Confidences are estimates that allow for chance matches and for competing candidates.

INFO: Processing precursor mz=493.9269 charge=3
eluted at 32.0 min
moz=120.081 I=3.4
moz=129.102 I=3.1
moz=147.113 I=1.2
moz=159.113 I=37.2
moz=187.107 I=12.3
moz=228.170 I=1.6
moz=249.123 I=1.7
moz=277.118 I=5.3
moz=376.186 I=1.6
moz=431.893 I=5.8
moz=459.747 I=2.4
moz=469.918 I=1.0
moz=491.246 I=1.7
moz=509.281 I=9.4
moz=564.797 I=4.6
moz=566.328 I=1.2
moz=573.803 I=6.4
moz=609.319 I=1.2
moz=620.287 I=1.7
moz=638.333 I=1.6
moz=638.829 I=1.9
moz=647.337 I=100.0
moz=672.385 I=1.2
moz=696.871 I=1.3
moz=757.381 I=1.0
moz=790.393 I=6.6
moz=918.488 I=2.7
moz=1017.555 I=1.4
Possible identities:
1. SVFEVKGLETNEK (confidence 0.99)
Mods: none; Precursor mass error: -1.9 ppm; Measured neutral mass: 1478.759 Da; Order not fixed by the main ion series: G7-L8, T10-E12
Matched peaks: 147.113 [y1] | 491.246 [y4] | 620.287 [y5] | 790.393 [y7] | 918.488 [y8] | 459.747 [y8^2] | 1017.555 [y9] | 509.281 [y9^2] | 573.803 [y10^2] | 647.337 [y11^2] | 431.893 [y11^3] | 696.871 [y12^2] | 187.107 [b2] | 129.102 [y1-H2O] | 564.797 [y10-H2O^2] | 638.333 [y11-H2O^2] | 638.829 [y11-NH3^2] | 159.113 [a2] | 228.170 [internal VK] | 249.123 [internal FE-CO] | 277.118 [internal FE] | 376.186 [internal VFE] | 120.081 [immonium F]

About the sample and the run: Sample details: run type: standard. Ion dissociation was performed by HCD. Origin: chemical peptide synthesis.